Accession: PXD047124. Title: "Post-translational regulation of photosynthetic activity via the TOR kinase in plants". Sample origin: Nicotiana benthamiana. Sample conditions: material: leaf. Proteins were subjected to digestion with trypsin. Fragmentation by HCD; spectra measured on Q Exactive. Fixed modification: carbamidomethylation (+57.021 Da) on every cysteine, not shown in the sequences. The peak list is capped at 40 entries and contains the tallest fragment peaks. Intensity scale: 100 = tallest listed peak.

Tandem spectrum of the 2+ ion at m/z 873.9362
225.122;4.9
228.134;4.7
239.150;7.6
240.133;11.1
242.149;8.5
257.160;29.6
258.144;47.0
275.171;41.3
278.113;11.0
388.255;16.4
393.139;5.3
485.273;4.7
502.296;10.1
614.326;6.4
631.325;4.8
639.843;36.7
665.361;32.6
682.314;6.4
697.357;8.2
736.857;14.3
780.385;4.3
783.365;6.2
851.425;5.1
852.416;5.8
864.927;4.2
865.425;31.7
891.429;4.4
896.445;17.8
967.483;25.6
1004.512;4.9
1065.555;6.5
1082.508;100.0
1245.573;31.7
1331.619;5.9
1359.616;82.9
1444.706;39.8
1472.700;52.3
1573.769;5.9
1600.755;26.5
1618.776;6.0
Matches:
1. [Gln->pyro-Glu]-QLEDGRTLADYNIQK (prob. 50%)
2. [Gln->pyro-Glu]-QLEDGRTIADYNIQK (prob. 50%)
Measured neutral mass: 1745.858 Da
Peak assignments under the best match: 275.171 -> y2 | 388.255 -> y3 | 502.296 -> y4 | 665.361 -> y5 | 780.385 -> y6 | 851.425 -> y7 | 1065.555 -> y9 | 639.843 -> y11^2 | 697.357 -> y12^2 | 225.122 -> b2 | 682.314 -> b6 | 783.365 -> b7 | 896.445 -> b8 | 967.483 -> b9 | 1082.508 -> b10 | 1245.573 -> b11 | 1359.616 -> b12 | 1472.700 -> b13 | 736.857 -> b13^2 | 1600.755 -> b14 | 257.160 -> y2-H2O | 258.144 -> y2-NH3 | 485.273 -> y4-NH3 | 631.325 -> y11-NH3^2 | 1331.619 -> a12 | 1444.706 -> a13 | 864.927 -> p-H2O^2 | 865.425 -> p-NH3^2 | 228.134 -> int NI | 242.149 -> int IQ | 278.113 -> int YN | 393.139 -> int DYN